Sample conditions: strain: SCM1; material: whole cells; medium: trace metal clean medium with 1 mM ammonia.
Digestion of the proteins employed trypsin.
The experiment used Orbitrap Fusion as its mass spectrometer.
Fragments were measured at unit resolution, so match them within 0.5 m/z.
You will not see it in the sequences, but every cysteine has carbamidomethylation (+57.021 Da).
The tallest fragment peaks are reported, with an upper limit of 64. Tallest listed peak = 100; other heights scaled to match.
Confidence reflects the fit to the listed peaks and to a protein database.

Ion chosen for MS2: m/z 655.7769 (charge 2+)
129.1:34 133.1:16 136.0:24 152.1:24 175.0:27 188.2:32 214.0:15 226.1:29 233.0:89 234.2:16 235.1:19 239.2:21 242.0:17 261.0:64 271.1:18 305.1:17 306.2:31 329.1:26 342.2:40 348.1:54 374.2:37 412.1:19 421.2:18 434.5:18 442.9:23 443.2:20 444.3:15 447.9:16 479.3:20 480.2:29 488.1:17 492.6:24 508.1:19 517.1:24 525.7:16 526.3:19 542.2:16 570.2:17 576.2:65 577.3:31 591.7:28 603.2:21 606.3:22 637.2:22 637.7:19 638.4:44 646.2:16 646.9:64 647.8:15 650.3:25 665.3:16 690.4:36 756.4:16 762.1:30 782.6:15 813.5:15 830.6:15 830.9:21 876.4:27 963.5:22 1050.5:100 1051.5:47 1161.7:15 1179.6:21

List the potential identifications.
MESSSVNPHAHD (99%)

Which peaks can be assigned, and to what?
mz,ion
233.0,a2
261.0,b2
271.1,y2
342.2,y3
348.1,b3
479.3,y4
525.7,y10^2
576.2,y5
577.3,y5 iso1
603.2,b6-H2O
646.9,precursor-H2O^2
690.4,y6
876.4,y8
963.5,y9
1050.5,y10
1051.5,y10 iso1
1179.6,y11

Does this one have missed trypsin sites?
No missed sites.